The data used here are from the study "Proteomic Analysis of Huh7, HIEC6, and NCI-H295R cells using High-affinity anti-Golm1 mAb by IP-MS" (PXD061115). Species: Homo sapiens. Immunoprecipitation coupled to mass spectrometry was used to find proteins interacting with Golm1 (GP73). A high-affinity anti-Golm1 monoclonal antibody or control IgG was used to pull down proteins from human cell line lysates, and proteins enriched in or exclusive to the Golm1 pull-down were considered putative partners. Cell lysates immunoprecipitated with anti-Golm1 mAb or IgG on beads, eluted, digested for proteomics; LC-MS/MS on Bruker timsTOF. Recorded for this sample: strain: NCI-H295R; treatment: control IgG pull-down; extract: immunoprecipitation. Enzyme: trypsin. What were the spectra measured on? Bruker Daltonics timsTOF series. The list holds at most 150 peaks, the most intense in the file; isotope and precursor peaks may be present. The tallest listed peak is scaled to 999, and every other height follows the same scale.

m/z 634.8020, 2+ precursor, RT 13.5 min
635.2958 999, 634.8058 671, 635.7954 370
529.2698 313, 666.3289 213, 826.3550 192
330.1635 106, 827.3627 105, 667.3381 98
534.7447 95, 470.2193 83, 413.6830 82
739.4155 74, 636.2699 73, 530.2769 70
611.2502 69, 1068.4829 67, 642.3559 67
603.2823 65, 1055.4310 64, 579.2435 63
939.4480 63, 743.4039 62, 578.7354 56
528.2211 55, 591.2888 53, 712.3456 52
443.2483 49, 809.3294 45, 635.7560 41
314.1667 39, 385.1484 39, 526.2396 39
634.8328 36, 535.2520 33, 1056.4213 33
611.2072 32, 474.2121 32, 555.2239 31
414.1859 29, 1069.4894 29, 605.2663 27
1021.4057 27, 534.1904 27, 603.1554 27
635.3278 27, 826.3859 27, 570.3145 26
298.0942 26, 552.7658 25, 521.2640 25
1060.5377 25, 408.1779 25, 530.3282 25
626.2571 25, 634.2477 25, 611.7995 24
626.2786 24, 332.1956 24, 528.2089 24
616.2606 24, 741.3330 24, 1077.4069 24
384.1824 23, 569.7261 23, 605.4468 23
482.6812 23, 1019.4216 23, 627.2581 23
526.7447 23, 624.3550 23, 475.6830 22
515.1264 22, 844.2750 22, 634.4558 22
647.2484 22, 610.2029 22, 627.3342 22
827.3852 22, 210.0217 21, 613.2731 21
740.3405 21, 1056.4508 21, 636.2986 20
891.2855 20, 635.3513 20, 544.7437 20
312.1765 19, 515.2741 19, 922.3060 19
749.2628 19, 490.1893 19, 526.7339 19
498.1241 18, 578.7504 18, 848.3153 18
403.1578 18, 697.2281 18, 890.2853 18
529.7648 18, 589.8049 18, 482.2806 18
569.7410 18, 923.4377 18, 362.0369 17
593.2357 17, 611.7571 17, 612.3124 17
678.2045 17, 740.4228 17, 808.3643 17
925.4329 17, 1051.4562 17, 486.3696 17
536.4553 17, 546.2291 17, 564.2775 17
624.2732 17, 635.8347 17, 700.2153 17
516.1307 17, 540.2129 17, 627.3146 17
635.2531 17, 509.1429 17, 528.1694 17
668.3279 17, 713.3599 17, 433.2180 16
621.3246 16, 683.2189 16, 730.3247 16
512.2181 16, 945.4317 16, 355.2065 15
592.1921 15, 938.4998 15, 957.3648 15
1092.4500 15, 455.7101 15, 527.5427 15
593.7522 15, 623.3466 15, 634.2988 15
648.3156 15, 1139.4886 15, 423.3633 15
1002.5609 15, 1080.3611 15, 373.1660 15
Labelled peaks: 529.2698 is y(4) | 666.3289 is y(5) | 826.3550 is y(6) | 413.6830 is y(6)^2 | 939.4480 is y(7) | 470.2193 is y(7)^2 | 1068.4829 is y(8) | 534.7447 is y(8)^2 | 591.2888 is y(9)^2 | 330.1635 is b(3) | 443.2483 is b(4) | 603.2823 is b(5) | 740.3405 is b(6) | 648.3156 is y(5)-H2O | 809.3294 is y(6)-NH3 | 1051.4562 is y(8)-NH3 | 526.2396 is y(8)-NH3^2 | 712.3456 is a(6) | 634.8058 is parent^2 | 298.0942 is internal C(cam)H | 414.1859 is y(6)^2 13C | 526.7447 is y(8)-NH3^2 13C | 530.2769 is y(4) 13C | 667.3381 is y(5) 13C | 827.3627 is y(6) 13C | 1069.4894 is y(8) 13C
ID: SLEIC(cam)HPQER 99%
Modifications: carbamidomethylation on C5; Chemical formula: C52H85N17O18S; Monoisotopic mass: 1267.5979 Da; Organism: Homo sapiens